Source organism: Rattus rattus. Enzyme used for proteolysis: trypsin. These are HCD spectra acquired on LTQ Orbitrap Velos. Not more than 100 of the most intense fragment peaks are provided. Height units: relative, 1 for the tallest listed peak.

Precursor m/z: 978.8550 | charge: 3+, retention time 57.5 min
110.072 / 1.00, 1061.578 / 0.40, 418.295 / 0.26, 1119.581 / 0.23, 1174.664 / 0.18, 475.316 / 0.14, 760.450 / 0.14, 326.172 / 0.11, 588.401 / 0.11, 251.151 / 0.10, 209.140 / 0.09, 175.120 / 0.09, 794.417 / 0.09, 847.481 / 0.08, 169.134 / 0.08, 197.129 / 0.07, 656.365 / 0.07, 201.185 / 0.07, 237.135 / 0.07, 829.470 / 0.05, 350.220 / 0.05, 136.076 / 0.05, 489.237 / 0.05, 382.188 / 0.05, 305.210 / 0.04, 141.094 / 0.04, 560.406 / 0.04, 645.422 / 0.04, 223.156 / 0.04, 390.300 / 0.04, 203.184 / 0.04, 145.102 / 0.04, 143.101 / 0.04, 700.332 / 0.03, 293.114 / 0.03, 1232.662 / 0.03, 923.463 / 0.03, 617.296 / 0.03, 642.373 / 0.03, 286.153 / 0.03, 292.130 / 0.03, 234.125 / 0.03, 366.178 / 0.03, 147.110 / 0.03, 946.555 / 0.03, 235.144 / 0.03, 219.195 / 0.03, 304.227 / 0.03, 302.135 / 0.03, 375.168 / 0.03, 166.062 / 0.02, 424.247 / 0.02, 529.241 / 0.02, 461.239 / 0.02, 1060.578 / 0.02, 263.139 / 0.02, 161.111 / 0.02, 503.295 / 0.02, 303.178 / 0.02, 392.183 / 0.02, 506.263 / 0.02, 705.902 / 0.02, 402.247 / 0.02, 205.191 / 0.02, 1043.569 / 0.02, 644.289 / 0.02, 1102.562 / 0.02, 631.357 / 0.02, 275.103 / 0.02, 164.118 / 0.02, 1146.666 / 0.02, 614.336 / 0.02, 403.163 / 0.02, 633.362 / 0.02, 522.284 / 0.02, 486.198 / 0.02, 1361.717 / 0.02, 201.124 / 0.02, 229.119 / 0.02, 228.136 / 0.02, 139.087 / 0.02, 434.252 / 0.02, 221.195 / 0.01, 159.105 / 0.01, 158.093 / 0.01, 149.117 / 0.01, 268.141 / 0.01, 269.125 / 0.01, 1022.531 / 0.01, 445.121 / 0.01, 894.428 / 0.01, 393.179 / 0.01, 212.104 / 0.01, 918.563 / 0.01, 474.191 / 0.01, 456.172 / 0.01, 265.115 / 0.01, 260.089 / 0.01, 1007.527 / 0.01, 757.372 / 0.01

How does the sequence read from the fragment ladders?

Taking the precursor at m/z 978.8550 with its charge of 3+, we get a neutral mass of 2933.543 Da.

For the y series, read from the C-terminus and start from water plus a proton (19.018):
y1 175.120: +156.102 = R
y2 303.178: +128.058 = Q
y3 402.247: +99.069 = V
y4 503.295: +101.048 = T
y5 631.357: +128.062 = Q
y6 794.417: +163.060 = Y
y7 923.463: +129.046 = E
y8 1022.531: +99.068 = V
y9 1119.581: +97.050 = P
y10 1232.662: +113.081 = L/I
y11 1361.717: +129.055 = E
Mass difference, last y ion to MH+: 1572.83 = a gap, not read here

The b ions, taken from the N-terminus, build up from a proton (1.007):
b1 418.295: +417.288 = L/I with the terminal +304.21
b2 475.316: +57.021 = G
b3 588.401: +113.085 = L/I
b4 645.422: +57.021 = G
b5 760.450: +115.028 = D
b6 847.481: +87.031 = S
b7 946.555: +99.074 = V
b8 1061.578: +115.023 = D
b9 1174.664: +113.086 = L/I

Joining the ladders at b 1174.664 and y 1361.717: 399.18 = a gap, not read here

Result: [+304.2054]-LGLGDSVDL<gap 399.18>ELPVEYQTVQR, incomplete where a mass is shown. Any L could be I.

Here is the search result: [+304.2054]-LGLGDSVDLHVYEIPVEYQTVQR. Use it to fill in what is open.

399.18 Da is HVY, whose residues add up to 399.191.
Peptide mass: 2933.544 Da (calculated).

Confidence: confident
Assigned peaks:
ion	m/z
imm H	110.072
b8	1061.578
b1	418.295
y9	1119.581
b9	1174.664
b2	475.316
b5	760.450
PVE internal	326.172
b3	588.401
LH internal	251.151
HV-CO internal	209.140
y1	175.120
y6	794.417
b6	847.481
PV-CO internal	169.134
PV internal	197.129
b10²⁺	656.365
HV internal	237.135
b6-H2O	829.470
LHV internal	350.220
imm Y	136.076
PVEY internal	489.237
whole tag	305.210
a3	560.406
b4	645.422
LH-CO internal	223.156
a1	390.300
YE internal	293.114
y10	1232.662
y7	923.463
PVEYQ internal	617.296
y2-NH3	286.153
YQ internal	292.130
DLH internal	366.178
b7	946.555
VY-CO internal	235.144
DSV internal	302.135
YQT-H2O internal	375.168
HVYE internal	529.241
VY internal	263.139
y4	503.295
y2	303.178
VYE internal	392.183
b11²⁺	705.902
y3	402.247
b8-H2O	1043.569
y9-NH3	1102.562
y5	631.357
YE-H2O internal	275.103
a9	1146.666
y5-NH3	614.336
y11	1361.717
TV internal	201.124
DL internal	229.119
VQ internal	228.136
y1-NH3	158.093
y8	1022.531
YQT internal	393.179
a7	918.563
YE-CO internal	265.115
GDS internal	260.089